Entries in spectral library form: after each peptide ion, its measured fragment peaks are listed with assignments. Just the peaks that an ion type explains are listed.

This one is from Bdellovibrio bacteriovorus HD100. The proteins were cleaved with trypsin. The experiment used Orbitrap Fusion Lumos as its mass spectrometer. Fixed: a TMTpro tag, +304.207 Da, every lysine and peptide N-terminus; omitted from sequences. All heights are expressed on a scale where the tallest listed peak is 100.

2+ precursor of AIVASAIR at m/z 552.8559
175.1186 100 y1
271.1762 34 y2-NH3
288.2032 10 y2
305.2143 43 cleaved tag
348.2556 20 a1
376.2505 60 b1
428.2623 8 y4-H2O
446.2711 11 y4
461.3409 7 a2
489.3350 81 b2
500.2835 7 y5-NH3
517.3076 16 y5
543.8513 24 parent-H2O 2+
588.4023 76 b3
599.3456 6 y6-NH3
616.3774 30 y6
659.4401 60 b4
718.4738 6 a5
728.4573 36 b5-H2O
729.4584 48 y7
746.4725 56 b5
789.5141 10 a6
799.4985 45 b6-H2O
817.5084 69 b6
Chance of being right: 0.99

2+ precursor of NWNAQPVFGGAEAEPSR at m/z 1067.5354
342.1765 12 y3-NH3
359.2038 54 y3
419.2562 66 b1
488.2445 10 y4
559.2822 42 y5
577.3375 20 a2
605.3360 21 b2
691.3807 12 a3
719.3783 37 b3
790.4134 39 b4
873.4078 26 y9
918.4747 81 b5
1020.4669 22 y10
1059.0234 22 parent-NH3 2+
1114.6003 15 b7
1216.5973 98 y12
1217.5950 100 y12 13C
1344.6569 20 y13
1415.6885 23 y14
1416.6876 24 y14 13C
1575.7815 12 b12
Chance of being right: 0.99

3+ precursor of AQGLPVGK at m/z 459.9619
305.2136 10 cleaved tag
348.2563 5 a1
352.7342 14 y4 2+
376.2504 18 b1
451.3191 13 y1
476.3127 2 a2
504.3083 20 b2
508.3400 89 y2
533.3360 5 a3
561.3301 100 b3
607.4080 31 y3
646.4193 26 a4
674.4139 38 b4
704.4608 27 y4
Chance of being right: 0.99

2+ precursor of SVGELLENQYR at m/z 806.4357
305.2141 17 cleaved tag
321.1554 18 y2-NH3
338.1820 12 y2
364.2511 8 a1
392.2462 51 b1
449.2142 8 y3-NH3
463.3188 10 a2
466.2411 13 y3
473.3043 7 b2-H2O
491.3145 23 b2
548.3350 13 b3
563.2575 24 y4-NH3
580.2836 100 y4
649.3810 7 a4
677.3784 59 b4
709.3266 17 y5
790.4619 70 b5
797.4327 23 parent-H2O 2+
797.9219 18 parent-NH3 2+
822.4080 24 y6
903.5459 33 b6
935.4942 66 y7
1032.5880 35 b7
1064.5386 17 y8
1121.5569 70 y9
1146.6321 15 b8
1220.6254 60 y10
1274.6971 14 b9
Chance of being right: 0.99